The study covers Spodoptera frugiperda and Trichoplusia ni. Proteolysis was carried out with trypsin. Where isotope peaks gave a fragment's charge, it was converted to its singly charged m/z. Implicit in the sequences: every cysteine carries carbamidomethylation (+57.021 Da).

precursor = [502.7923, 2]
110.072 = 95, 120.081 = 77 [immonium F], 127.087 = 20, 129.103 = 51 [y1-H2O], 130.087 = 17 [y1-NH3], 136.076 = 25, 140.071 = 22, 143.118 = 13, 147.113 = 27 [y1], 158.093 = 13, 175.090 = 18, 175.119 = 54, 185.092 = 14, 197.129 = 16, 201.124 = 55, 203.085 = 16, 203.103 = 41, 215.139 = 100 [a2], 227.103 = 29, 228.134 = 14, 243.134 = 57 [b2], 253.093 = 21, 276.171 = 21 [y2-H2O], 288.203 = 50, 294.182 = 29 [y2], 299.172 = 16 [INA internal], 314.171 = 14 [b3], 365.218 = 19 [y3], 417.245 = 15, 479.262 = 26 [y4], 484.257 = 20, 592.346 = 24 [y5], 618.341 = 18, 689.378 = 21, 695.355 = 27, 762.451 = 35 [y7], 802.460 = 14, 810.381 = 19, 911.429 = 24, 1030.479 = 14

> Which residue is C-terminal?
Residue: lysine (K).

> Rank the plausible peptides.
LEAVINAFK
ID confidence: confident, 99%

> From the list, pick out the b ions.
b2 and b3.

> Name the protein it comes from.
Oligomycin sensitivity conferral protein (LOC118276208, A0A2H1VHR2, Spodoptera frugiperda), residues 117 to 125.